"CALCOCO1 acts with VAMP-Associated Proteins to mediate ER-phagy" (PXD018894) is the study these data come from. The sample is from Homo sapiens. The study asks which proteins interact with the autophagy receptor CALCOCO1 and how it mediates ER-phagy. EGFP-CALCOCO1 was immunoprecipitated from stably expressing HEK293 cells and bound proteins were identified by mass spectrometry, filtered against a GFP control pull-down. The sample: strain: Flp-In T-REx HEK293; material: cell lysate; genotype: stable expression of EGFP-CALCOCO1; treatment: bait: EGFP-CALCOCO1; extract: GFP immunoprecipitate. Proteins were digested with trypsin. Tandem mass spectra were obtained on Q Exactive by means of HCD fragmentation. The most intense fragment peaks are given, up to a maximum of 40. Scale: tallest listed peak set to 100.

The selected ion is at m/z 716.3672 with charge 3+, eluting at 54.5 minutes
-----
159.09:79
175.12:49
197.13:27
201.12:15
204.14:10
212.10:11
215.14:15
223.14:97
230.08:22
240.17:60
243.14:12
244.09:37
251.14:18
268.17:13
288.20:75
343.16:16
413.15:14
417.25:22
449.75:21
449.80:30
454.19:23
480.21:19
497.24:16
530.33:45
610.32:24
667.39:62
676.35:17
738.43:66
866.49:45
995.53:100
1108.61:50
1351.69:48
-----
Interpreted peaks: y8 = 995.53 | Imm-W = 159.09 | y2 = 288.20 | y6 = 738.43 | y5 = 667.39 | a2 = 240.17 | y9 = 1108.61 | y1 = 175.12 | y11 = 1351.69 | y4 = 530.33 | y7 = 866.49 | DQ internal = 244.09 | b5 = 610.32 | y3 = 417.25 | ND internal = 230.08 | b4-NH3 = 480.21 | b2-NH3 = 251.14 | y11++ = 676.35 | LND internal = 343.16 | b4 = 497.24 | IE-CO internal = 215.14 | b2 = 268.17 | IE internal = 243.14
Proposed sequence: [Delta:H(2)C(2)]-QLNDLWDQIEQAHLELR
Reliability: 80%
Competing matches: none of these (20%)